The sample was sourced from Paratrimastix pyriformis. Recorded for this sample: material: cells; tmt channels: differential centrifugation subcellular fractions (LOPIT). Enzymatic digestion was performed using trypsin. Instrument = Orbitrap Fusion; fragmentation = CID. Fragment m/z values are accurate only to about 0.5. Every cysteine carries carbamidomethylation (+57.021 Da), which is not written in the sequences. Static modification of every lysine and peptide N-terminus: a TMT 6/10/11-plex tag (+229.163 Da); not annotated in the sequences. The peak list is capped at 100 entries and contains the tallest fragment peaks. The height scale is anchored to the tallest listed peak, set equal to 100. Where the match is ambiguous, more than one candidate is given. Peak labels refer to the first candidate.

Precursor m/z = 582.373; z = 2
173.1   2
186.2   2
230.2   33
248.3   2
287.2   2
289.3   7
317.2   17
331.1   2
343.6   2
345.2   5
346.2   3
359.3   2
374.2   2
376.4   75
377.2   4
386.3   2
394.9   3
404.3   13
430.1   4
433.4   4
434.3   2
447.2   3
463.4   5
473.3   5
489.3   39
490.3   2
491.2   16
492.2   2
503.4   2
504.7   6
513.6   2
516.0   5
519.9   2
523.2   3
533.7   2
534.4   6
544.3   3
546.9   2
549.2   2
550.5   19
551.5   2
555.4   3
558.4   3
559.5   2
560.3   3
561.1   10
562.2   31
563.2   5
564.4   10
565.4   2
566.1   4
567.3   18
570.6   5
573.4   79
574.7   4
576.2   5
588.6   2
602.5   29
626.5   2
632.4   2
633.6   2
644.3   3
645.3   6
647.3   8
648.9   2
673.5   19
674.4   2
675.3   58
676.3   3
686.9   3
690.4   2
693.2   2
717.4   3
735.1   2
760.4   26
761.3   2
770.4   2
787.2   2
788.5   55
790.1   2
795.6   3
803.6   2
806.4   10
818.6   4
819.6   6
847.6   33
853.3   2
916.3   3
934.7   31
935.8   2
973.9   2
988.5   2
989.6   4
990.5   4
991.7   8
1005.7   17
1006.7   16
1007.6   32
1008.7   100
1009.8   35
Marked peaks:
317.2,b1
359.3,y1-NH3
376.4,y1
377.2,y1 13C
386.3,b2-H2O
404.3,b2
463.4,a3
473.3,b3-H2O
489.3,y2
490.3,y2 13C
491.2,b3
492.2,b3 13C
544.3,b4-H2O
562.2,b4
563.2,b4 13C
573.4,precursor-H2O^2
602.5,y3
673.5,y4
674.4,y4 13C
675.3,b5
676.3,b5 13C
760.4,y5
761.3,y5 13C
788.5,b6
847.6,y6
Matches:
  SSSALIK	firm
Modified residues: only the fixed ones; Molecular formula: C46[13C]8H96N10[15N]2O15; Calculated monoisotopic mass: 1162.7327 Da; Share of listed intensity explained: 50%; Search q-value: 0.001; Species: Paratrimastix pyriformis; Precursor neutral mass: 1162.731 Da